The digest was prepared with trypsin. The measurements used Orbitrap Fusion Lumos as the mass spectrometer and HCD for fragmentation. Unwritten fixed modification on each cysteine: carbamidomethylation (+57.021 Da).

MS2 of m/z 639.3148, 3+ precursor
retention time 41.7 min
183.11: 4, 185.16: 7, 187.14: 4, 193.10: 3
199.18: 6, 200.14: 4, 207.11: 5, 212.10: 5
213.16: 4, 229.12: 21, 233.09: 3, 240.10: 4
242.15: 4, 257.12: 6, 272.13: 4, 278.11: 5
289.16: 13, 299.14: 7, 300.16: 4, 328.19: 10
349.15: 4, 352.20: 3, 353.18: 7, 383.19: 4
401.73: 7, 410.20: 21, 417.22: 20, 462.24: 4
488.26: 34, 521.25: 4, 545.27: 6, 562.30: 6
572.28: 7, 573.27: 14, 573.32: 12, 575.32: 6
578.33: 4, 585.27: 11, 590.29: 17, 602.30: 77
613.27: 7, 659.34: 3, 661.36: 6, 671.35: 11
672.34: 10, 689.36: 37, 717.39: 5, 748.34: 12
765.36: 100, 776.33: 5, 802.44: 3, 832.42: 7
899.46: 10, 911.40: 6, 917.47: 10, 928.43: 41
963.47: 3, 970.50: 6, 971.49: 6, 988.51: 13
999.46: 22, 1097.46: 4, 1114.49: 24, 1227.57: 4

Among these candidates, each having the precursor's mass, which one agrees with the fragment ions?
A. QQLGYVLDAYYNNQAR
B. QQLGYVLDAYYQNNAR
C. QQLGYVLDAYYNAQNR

Candidate C: QQLGYVLDAYYNAQNR.

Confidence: secure, 99%
Identified fragments:
185.16: int VL-CO
213.16: int VL
229.12: int LD
240.10: b2-NH3
242.15: int QL
257.12: b2
272.13: y2-NH3
278.11: int YN
289.16: y2
300.16: int LDA
328.19: int VLD
349.15: int YNA
352.20: b3-H2O
353.18: b3-NH3
383.19: y6^2
410.20: b4-NH3
417.22: y3
462.24: int QLGY
488.26: y4
562.30: a5
572.28: b5-H2O
573.27: b5-NH3
585.27: y5-NH3
590.29: b5
602.30: y5
671.35: b6-H2O
672.34: b6-NH3
689.36: b6
748.34: y6-NH3
765.36: y6
802.44: b7
899.46: b8-H2O
911.40: y7-NH3
917.47: b8
928.43: y7
970.50: b9-H2O
971.49: b9-H2O isotope
988.51: b9
999.46: y8
1097.46: y9-NH3
1114.49: y9
1227.57: y10